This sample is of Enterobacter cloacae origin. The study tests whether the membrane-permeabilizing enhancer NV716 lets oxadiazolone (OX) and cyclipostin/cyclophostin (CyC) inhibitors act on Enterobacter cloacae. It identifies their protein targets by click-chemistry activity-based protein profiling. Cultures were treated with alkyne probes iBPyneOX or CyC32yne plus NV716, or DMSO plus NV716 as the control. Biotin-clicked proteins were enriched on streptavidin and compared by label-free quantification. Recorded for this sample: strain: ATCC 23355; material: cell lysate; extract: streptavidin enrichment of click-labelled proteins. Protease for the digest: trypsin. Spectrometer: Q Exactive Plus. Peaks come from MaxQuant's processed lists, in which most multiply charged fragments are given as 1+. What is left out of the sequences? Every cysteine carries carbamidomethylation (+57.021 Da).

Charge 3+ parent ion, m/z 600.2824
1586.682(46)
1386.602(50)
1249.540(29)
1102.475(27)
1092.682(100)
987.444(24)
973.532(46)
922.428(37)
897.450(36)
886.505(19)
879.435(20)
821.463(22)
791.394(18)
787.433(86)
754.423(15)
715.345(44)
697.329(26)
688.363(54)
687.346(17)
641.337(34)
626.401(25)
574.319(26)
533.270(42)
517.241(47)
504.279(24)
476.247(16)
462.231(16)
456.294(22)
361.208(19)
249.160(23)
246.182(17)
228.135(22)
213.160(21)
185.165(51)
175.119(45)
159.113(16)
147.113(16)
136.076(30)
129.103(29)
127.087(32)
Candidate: LVAEHFDWCHTIDR
Estimated probability: 0.50
Also possible: LVAEHFDWCHTLDR (confidence 0.50)
Interpreted peaks (best match): y1 (175.12) | a2 (185.17) | b2 (213.16) | y4 (504.28) | y5 (641.34) | y7 (987.44) | y8 (1102.48) | y9 (1249.54) | y10 (1386.60) | y12 (1586.68)